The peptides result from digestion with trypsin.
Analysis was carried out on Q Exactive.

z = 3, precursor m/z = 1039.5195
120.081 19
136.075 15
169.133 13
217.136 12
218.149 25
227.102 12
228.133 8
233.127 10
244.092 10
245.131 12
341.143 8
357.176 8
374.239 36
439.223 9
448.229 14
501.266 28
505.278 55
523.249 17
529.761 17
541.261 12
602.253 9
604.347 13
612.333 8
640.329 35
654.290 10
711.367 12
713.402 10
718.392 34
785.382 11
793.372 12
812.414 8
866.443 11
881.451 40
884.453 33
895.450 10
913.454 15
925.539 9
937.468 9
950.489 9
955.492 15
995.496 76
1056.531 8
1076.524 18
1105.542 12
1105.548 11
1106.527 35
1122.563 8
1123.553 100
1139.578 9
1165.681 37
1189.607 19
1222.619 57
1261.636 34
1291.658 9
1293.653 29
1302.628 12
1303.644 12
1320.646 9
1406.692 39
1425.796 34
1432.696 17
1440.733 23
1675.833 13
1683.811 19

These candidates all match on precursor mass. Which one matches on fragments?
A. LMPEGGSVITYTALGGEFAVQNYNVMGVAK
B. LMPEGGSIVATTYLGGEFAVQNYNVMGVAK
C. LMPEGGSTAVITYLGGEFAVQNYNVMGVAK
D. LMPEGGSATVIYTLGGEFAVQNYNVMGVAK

Best fit: B

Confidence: almost certain
Fragment matches:
imm F	120.081
imm Y	136.075
a2	217.136
y2	218.149
int. PE	227.102
int. VQ	228.133
int. EGG	244.092
b2	245.131
int. PEGG	341.143
int. LGGE	357.176
y4	374.239
y5	505.278
int. PEGGSI	541.261
y6	604.347
b7-H2O	654.290
y7	718.392
b8	785.382
b9-H2O	866.443
y8	881.451
b9	884.453
b10	955.492
y9	995.496
b11	1056.531
y10-NH3	1106.527
y10	1123.553
b12-H2O	1139.578
y11	1222.619
y12	1293.653
b13-H2O	1302.628
b13	1320.646
y13	1440.733
y16	1683.811